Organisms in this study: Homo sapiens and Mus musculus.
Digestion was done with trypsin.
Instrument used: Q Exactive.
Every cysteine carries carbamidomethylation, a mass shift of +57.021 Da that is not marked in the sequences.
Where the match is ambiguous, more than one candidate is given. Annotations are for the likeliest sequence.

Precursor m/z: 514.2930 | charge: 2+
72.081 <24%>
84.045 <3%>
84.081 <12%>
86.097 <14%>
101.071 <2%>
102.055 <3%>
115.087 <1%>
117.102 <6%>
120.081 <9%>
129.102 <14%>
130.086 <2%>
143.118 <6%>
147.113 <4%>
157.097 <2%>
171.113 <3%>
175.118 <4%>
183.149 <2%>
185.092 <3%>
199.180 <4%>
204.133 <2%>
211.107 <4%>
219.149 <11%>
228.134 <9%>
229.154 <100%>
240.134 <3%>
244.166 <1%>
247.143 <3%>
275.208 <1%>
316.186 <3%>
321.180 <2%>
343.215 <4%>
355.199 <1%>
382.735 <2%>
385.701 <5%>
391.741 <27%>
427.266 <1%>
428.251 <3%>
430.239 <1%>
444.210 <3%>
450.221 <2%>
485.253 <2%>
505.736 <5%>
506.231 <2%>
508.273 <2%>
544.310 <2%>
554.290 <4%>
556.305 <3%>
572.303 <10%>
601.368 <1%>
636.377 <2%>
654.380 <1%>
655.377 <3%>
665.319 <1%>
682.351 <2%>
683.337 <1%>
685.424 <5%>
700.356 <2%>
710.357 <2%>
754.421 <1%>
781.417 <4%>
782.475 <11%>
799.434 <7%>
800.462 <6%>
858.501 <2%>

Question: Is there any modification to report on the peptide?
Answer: None.

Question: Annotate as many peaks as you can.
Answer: 229.154 [y2+]; 72.081 [imm V]; 86.097 [imm L/I]; 129.102 [int. VG-CO]; 84.081 [imm K-NH3]; 228.134 [b2+]; 799.434 [b8+]; 211.107 [b2-NH3+]; 781.417 [b8-H2O+]; 102.055 [imm E]; 316.186 [y3+]; 556.305 [b5+]; 655.377 [b6+]; 185.092 [int. SP]; 428.251 [int. KAEV]; 84.045 [imm E-H2O]; 101.071 [imm Q]; 157.097 [int. VG]; 427.266 [b4+]; 355.199 [y4-H2O+]

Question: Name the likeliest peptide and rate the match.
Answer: VQKAEVGSPL [secure]

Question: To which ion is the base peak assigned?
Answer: For m/z 229.154, the assignment is y2+: the last 2 residues (PL), charge 1+.

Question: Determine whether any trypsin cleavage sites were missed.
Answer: 1, C-terminal to K3.